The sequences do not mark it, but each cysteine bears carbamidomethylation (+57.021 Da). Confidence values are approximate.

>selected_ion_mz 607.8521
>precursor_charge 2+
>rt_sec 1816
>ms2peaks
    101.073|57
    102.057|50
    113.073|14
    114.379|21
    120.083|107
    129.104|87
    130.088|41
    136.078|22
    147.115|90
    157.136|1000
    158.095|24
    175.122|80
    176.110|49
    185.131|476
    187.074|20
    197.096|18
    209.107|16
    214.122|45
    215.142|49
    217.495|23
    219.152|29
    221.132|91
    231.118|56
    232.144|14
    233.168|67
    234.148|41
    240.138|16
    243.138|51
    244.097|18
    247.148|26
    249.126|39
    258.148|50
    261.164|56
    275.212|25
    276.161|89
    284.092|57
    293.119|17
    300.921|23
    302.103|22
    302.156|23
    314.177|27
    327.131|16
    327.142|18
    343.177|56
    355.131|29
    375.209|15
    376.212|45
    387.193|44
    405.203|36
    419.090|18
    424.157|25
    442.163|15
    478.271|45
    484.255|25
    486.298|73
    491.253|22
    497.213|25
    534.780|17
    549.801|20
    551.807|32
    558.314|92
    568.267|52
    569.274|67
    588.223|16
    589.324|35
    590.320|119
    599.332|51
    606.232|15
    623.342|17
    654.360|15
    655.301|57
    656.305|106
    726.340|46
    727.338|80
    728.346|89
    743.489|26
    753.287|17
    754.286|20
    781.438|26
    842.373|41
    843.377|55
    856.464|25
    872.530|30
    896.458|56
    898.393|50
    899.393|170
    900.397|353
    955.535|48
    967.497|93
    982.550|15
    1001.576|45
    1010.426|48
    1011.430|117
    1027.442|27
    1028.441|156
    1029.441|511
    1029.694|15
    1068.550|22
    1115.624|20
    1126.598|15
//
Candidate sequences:
* VNEENQLLKK, probability 0.90
Modified residues: none
Bonds covered: 6 of 9
Measured neutral mass: 1213.690 Da
Residues the ladder does not order: N5-L8
Annotated peaks:
m/z 147.115: y1
m/z 275.212: y2
m/z 743.489: y6
m/z 872.530: y7
m/z 1001.576: y8
m/z 1115.624: y9
m/z 558.314: y9++
m/z 214.122: b2
m/z 129.104: y1-H2O
m/z 130.088: y1-NH3
m/z 549.801: y9-NH3++
m/z 197.096: b2-NH3
m/z 599.332: p-NH3++
m/z 101.073: imm Q
m/z 102.057: imm E
Likely co-fragmented peptide: ALEGDASYEEK, charge 2, m/z 606.28; its peaks: b2 185.131, y2 276.161, b3 314.177, y3 405.203, y4 568.267, y5 655.301, y6 726.340, y8 898.393, y9 1027.442

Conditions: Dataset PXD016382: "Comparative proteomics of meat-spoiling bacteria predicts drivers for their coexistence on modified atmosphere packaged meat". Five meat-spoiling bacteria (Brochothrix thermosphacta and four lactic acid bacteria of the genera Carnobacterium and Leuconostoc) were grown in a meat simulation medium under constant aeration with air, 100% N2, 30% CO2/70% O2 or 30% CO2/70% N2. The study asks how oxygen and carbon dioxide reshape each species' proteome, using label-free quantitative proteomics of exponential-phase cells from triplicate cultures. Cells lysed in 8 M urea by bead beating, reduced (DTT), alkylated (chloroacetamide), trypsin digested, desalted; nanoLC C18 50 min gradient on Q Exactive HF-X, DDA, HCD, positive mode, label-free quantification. Recorded for this sample: material: bacterial cells; medium: meat simulation medium; time: exponential growth phase. The digest was prepared with trypsin. Instrument = Q Exactive HF-X; fragmentation = HCD.